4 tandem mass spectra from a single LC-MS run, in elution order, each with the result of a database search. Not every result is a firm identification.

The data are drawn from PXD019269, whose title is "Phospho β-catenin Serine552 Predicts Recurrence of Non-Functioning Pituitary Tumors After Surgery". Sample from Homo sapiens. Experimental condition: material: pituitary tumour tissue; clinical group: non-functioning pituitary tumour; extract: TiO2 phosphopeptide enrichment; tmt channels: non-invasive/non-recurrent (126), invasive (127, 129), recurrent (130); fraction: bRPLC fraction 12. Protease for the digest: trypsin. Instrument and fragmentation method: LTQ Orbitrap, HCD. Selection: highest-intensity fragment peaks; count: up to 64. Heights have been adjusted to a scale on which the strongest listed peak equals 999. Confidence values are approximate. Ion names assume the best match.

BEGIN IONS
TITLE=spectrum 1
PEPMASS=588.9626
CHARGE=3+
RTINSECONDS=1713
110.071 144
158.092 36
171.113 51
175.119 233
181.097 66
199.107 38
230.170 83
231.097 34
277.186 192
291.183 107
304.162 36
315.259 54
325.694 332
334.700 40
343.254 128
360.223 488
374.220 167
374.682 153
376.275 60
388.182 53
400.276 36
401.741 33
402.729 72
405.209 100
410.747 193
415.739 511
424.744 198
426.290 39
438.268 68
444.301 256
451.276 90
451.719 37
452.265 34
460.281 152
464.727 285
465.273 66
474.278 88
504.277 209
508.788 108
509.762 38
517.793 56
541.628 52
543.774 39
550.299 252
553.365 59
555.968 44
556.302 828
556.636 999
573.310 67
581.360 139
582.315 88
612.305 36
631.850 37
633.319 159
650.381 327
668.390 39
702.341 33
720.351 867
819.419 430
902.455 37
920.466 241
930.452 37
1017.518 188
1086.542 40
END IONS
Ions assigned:
175.119 y1
304.162 y2
405.209 y3
504.277 y4
633.319 y5
720.351 y6
819.419 y7
343.254 b1
444.301 b2
581.360 b3
291.183 b3^2
668.390 b4
334.700 b4^2
158.092 y1-17
388.182 y3-17
702.341 y6-18
902.455 y8-98
1086.542 y10-98
543.774 y10-98^2
612.305 y11-98^2
426.290 b2-18
650.381 b4-18
325.694 b4-18^2
374.220 b5-18^2
424.744 b6-98^2
464.727 b6-18^2
474.278 b7-98^2
517.793 b8-98^2
582.315 b9-98^2
631.850 b10-98^2
315.259 a1
553.365 a3
556.302 p-98^3
231.097 internal-TE
110.071 immonium H
230.170 cleaved tag
556.636 p-98^3 iso1
Interpretation: (+229.16)-ITHSPT(+79.97)VSQ(+0.98)VTER
Assignment confidence: 90%
Taxon: Homo sapiens
Order not fixed by the main ion series: P5-T6

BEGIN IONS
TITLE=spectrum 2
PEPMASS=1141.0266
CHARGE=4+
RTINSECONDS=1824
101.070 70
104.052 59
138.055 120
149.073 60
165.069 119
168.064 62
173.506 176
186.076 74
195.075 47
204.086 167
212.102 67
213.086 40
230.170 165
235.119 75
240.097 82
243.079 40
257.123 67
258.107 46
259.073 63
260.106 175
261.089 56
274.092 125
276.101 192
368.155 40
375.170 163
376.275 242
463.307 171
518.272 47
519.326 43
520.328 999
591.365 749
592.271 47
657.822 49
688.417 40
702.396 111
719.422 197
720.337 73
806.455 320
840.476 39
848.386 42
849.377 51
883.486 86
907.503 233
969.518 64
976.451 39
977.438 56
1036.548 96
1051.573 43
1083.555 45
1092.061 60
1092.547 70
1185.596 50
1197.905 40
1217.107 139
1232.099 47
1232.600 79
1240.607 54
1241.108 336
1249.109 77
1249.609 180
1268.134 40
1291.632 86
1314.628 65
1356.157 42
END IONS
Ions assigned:
376.275 y1
463.307 y2
520.328 y3
591.365 y4
719.422 y5
806.455 y6
907.503 y7
1036.548 y8
1092.547 y16^2
1241.108 y19^2
1291.632 y20^2
276.101 b2
375.170 b3
702.396 y5-17
848.386 y14-17^2
1232.099 y19-18^2
1232.600 y19-17^2
212.102 b2-64
259.073 b2-17
235.119 internal-PH
240.097 internal-QE-18
243.079 internal-EM-18
257.123 internal-QQ
258.107 internal-QE
261.089 internal-EM
592.271 internal-PHVEE
840.476 internal-PAENK(+229.16)A
101.070 immonium Q
104.052 immonium M
230.170 cleaved tag
Interpretation: M(+15.99)QVDQEEPHVEEQQQQTPAENK(+229.16)AESEEMETSQAGSK(+229.16)
Assignment confidence: 85%
Taxon: Homo sapiens
Order not fixed by the main ion series: M1-Q2, D4-Q16, P18-E20, N21-M28

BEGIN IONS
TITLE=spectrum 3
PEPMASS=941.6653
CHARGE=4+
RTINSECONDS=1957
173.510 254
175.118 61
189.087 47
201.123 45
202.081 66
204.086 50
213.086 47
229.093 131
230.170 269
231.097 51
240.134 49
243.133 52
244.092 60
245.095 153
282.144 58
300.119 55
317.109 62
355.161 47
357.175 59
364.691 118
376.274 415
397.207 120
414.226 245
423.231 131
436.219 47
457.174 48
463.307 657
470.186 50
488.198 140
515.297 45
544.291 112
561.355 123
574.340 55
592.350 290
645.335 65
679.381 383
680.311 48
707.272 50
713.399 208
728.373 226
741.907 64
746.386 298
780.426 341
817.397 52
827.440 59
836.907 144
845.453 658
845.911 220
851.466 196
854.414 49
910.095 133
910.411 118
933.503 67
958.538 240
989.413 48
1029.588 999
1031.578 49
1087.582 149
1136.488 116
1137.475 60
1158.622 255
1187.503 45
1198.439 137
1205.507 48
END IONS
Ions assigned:
376.274 y1
463.307 y2
592.350 y3
679.381 y4
780.426 y5
851.466 y6
202.081 b2
317.109 b3
989.413 b9
574.340 y3-18
845.911 y15-18^2
300.119 internal-PDS
397.207 internal-PTTP
457.174 internal-PM(+15.99)PD
488.198 internal-PSSTD
707.272 internal-PM(+15.99)PDSY
230.170 cleaved tag
Interpretation: SNDSTEQNLSDGTPM(+15.99)PDSYPTTPSSTDAATSESK(+229.16)
Assignment confidence: 40%
Other possibilities: SNDSTEQNLSDGTPMPDSYPTTP(+15.99)SSTDAATSESK(+229.16) (10%); SNDSTEQNLSDGTP(+15.99)MPDSYPTTPSSTDAATSESK(+229.16) (10%); SNDSTEQNLSDGTPMP(+15.99)DSYPTTPSSTDAATSESK(+229.16) (10%)

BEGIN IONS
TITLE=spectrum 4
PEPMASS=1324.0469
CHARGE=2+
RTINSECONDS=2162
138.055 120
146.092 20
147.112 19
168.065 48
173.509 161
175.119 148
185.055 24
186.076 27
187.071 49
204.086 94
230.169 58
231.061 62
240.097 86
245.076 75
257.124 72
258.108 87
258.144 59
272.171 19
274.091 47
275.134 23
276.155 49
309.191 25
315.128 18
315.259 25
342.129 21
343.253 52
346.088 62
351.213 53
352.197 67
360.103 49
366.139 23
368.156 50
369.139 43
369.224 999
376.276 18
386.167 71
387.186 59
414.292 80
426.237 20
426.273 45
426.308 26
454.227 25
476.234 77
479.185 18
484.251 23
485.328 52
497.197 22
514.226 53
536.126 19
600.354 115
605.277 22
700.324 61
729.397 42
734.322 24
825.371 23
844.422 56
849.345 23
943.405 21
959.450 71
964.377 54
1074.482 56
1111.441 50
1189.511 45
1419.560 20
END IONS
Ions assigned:
175.119 y1
272.171 y2
369.224 y3
484.251 y4
700.324 y6
943.405 y9
258.108 b3
386.167 b4
514.226 b5
351.213 y3-18
352.197 y3-17
240.097 b3-18
368.156 b4-18
369.139 b4-17
497.197 b5-17
825.371 b8-18
187.071 internal-GE
231.061 internal-DD
245.076 internal-ED
257.124 internal-QQ
315.128 internal-GEQ
342.129 internal-PED
Interpretation: AGEQQLSEPEDMEMEAGDTDDPPR
Assignment confidence: 90%
Taxon: Homo sapiens
Order not fixed by the main ion series: A1-E3, L6-E15, A16-D18, T19-D20